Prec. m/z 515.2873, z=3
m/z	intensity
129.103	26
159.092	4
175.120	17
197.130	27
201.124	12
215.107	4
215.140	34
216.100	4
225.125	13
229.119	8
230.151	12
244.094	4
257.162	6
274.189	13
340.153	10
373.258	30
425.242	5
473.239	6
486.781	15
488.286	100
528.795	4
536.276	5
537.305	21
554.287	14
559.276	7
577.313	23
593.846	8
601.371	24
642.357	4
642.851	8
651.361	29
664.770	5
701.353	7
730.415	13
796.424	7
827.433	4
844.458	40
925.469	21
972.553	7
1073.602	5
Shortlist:
1. Q(deam)LDLTKNEIDVVR [98%]
Mods: deamidation on Q1
Formula: C66H114N18O24
Neutral mass: 1542.840 Da
Order not shown by the fragments: Q1-L2
Labelled peaks: 488.286 -> y4, 844.458 -> y7, 215.140 -> a2, 373.258 -> y3, 651.361 -> y11^2, 601.371 -> y5, 925.469 -> b8-H2O, 537.305 -> y9^2, 175.120 -> y1, 486.781 -> y8^2, 554.287 -> b5-H2O, 225.125 -> b2-H2O, 730.415 -> y6, 274.189 -> y2, 201.124 -> int LD-CO, 230.151 -> int TK, 340.153 -> b3-H2O, 229.119 -> int LD, 642.851 -> y11-NH3^2, 593.846 -> y10^2, 972.553 -> y8, 796.424 -> b7-H2O, 473.239 -> int TKNE, 257.162 -> y2-NH3, 1073.602 -> y9, 216.100 -> int NE-CO, 244.094 -> int NE, 528.795 -> y9-NH3^2, 642.357 -> y11-H2O^2, 827.433 -> y7-NH3

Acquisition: In terms of species, the sample is from Homo sapiens. The digesting enzyme was trypsin. Acquired with HCD fragmentation.